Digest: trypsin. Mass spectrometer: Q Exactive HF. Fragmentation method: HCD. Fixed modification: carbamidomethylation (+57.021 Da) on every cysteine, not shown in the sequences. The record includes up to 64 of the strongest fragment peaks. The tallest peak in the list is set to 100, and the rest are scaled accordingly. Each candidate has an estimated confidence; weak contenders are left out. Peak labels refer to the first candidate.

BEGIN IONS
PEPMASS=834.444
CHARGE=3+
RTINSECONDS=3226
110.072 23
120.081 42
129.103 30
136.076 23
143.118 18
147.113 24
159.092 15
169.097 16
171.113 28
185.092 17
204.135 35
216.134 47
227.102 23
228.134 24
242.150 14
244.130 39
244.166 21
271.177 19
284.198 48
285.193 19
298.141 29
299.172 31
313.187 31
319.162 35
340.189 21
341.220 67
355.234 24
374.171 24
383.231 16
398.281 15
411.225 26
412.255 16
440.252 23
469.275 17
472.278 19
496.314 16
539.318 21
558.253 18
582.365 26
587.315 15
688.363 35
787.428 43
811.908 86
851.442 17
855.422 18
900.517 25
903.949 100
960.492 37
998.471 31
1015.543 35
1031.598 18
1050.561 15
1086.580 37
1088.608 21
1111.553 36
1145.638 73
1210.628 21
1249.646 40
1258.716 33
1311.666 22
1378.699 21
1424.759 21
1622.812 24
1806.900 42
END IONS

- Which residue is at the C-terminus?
  Lysine (K)

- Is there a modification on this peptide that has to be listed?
  No, nothing to report.

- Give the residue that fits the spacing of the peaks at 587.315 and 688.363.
  With a residue mass of 101.048, threonine (T) matches the gap of 101.048.

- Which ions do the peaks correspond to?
  147.113  y1
587.315  y5
688.363  y6
787.428  y7
900.517  y8
1015.543  y9
1086.580  y10
1249.646  y11
1378.699  y12
1622.812  y14
811.908  y14^2
855.422  y15^2
1806.900  y16
903.949  y16^2
960.492  y17^2
171.113  b2
284.198  b3
355.234  b4
582.365  b7
129.103  y1-18
143.118  a2
185.092  int PS
228.134  int AGV
299.172  int AAGV
313.187  int IAAG
341.220  int AGVI
374.171  int PFE
558.253  int PSPFE
110.072  Imm-H
120.081  Imm-F
136.076  Imm-Y

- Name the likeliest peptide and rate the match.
  1) GLIAAGVIPSPFEYADIVTTTTHK | 0.99

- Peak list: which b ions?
  b2, b3, b4 and b7.